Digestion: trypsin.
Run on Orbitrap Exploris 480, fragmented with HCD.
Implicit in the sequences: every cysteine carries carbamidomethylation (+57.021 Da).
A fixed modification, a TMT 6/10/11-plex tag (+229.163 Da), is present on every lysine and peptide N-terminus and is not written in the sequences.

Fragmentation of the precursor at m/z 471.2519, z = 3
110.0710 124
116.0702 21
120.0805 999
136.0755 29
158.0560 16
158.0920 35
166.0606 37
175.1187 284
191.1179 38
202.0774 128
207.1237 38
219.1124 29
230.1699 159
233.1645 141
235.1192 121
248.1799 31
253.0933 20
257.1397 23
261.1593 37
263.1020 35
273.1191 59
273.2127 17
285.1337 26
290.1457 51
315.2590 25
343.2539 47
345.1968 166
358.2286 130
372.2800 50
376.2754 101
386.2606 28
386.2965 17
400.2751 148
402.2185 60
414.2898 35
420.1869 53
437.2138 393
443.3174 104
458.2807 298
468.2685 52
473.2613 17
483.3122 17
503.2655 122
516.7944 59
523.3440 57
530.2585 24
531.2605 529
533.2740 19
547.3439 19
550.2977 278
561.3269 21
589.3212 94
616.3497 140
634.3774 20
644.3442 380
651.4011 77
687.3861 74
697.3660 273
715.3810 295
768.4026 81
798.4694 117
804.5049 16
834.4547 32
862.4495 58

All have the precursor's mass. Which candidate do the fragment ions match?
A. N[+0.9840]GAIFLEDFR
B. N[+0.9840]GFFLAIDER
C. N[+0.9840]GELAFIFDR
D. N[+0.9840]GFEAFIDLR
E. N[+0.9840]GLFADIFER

The answer is C.

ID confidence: firm
Peaks accounted for: 120.08 is immonium F, 531.26 is b3, 437.21 is y3, 644.34 is b4, 715.38 is b5, 175.12 is y1, 550.30 is y4, 697.37 is y5, 345.20 is b1, 230.17 is whole tag, 233.16 is FI-28 internal, 616.35 is a4, 503.27 is a3, 768.40 is y6, 687.39 is a5, 402.22 is b2, 273.12 is y2-17, 862.45 is b6, 420.19 is y3-17, 290.15 is y2, 261.16 is FI internal, 263.10 is FD internal, 158.09 is y1-17, 834.45 is a6, 219.11 is y3^2+, 533.27 is y4-17